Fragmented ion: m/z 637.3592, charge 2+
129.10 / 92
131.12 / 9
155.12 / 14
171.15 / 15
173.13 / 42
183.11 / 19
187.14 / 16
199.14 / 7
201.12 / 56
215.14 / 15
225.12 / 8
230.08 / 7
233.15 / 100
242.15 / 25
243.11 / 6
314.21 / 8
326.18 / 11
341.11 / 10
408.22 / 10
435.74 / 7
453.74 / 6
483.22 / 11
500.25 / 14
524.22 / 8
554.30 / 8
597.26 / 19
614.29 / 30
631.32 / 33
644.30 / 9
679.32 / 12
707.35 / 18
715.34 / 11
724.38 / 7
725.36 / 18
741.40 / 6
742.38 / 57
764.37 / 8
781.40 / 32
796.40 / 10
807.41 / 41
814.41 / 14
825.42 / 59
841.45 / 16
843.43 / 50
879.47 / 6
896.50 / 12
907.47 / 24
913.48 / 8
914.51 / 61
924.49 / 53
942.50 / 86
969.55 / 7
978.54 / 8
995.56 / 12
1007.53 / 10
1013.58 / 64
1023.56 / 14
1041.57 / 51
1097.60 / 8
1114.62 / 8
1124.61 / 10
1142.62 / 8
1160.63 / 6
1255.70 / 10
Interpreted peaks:
y2: 233.15
b9: 942.50
a10: 1013.58
a9: 914.51
b8-H2O: 825.42
b7: 742.38
int. TV: 201.12
b9-H2O: 924.49
b10: 1041.57
b8: 843.43
int. TV-CO: 173.13
b6: 614.29
b6-NH3: 597.26
b2-NH3: 183.11
b7-NH3: 725.36
y2-H2O: 215.14
int. VV-CO: 171.15
b5: 500.25
b10-H2O: 1023.56
b5-NH3: 483.22
b11-H2O: 1124.61
b11: 1142.62
a11: 1114.62
y3-H2O: 314.21
int. VV: 199.14
b7-H2O: 724.38
int. AGN: 243.11
Possible sequences:
#1 KAGNENKTVVTL - 0.99
Mods: none
Elemental formula: C54H96N16O19
Calculated monoisotopic mass: 1272.7038 Da
Mass error: +0.1 ppm
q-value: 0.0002
Observed mass: 1272.704 Da
Termini: one end was not made by the enzyme

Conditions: The sample was obtained from Caenorhabditis elegans. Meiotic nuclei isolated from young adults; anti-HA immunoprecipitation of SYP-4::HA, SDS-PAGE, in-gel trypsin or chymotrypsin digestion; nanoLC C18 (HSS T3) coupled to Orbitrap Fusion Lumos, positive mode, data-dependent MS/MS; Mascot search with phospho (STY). Proteins were cut into peptides with chymotrypsin.